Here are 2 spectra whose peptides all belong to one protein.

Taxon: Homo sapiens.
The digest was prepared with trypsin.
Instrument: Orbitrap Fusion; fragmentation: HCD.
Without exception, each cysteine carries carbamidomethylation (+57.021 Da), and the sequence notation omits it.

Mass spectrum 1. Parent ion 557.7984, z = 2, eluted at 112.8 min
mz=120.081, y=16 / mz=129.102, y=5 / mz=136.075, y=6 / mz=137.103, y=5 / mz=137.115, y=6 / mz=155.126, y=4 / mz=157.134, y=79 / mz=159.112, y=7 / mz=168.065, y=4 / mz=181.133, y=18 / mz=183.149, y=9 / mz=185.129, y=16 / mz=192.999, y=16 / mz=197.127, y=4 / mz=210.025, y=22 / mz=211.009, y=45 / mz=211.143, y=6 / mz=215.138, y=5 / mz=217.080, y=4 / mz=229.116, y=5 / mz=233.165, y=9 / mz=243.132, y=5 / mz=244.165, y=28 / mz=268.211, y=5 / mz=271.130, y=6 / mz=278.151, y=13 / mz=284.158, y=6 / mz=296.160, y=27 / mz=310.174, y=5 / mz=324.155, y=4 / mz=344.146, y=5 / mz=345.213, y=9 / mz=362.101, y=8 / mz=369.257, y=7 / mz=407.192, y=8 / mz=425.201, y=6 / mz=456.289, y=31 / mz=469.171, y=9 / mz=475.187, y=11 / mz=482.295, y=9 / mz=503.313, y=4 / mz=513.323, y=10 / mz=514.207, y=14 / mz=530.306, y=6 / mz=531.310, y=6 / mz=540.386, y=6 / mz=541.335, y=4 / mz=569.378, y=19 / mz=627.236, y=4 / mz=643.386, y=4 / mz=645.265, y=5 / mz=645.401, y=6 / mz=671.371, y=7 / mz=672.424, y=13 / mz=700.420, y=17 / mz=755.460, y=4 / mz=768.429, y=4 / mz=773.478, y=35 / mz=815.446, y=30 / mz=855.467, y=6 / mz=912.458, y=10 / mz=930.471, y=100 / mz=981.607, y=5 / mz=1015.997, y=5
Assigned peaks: 155.126 is y1, 268.211 is y2, 369.257 is y3, 456.289 is y4, 569.378 is y5, 700.420 is y6, 815.446 is y7, 930.471 is y8, 185.129 is b2, 137.115 is y1-H2O, 912.458 is y8-H2O, 157.134 is a2, 344.146 is int LDD, 362.101 is int DDM, 475.187 is int LDDM
Sequence: ALDDMISTLK(+8.01), probability 0.99

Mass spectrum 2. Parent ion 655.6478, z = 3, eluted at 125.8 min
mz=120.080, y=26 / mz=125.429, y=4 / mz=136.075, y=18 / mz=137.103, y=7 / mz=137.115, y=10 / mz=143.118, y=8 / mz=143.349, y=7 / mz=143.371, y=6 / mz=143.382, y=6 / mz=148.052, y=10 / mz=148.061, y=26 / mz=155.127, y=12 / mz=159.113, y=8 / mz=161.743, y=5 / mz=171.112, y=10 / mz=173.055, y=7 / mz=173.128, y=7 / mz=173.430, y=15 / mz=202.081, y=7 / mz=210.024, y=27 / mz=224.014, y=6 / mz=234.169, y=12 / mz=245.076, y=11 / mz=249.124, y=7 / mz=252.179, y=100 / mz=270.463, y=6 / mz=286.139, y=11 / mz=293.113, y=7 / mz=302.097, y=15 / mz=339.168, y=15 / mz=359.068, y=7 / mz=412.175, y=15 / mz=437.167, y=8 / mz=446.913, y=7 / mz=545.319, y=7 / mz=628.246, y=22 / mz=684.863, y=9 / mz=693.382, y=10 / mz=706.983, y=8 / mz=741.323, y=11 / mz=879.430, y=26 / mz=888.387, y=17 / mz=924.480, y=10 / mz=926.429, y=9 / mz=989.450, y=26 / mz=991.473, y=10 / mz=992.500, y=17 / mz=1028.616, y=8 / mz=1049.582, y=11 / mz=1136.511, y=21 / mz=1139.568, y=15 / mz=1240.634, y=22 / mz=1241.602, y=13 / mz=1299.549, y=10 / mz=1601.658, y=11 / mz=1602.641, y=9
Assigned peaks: 155.127 is y1, 252.179 is y2, 879.430 is y7, 992.500 is y8, 1139.568 is y9, 1240.634 is y10, 926.429 is y15^2+, 171.112 is b2, 286.139 is b3, 137.115 is y1-H2O, 234.169 is y2-H2O, 143.118 is a2, 302.097 is int GDE, 412.175 is int DCK(+8.01), 120.080 is immonium F, 136.075 is immonium Y
Sequence: IGDEYFTFITDCK(+8.01)DPK(+8.01), probability 0.99

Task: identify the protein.
T-complex protein 1 subunit gamma (CCT3, P49368).

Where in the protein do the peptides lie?
ALDDMISTLK (129-138), IGDEYFTFITDCKDPK (355-370).

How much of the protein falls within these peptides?
Residue count: 26 covered of 545 total (5%).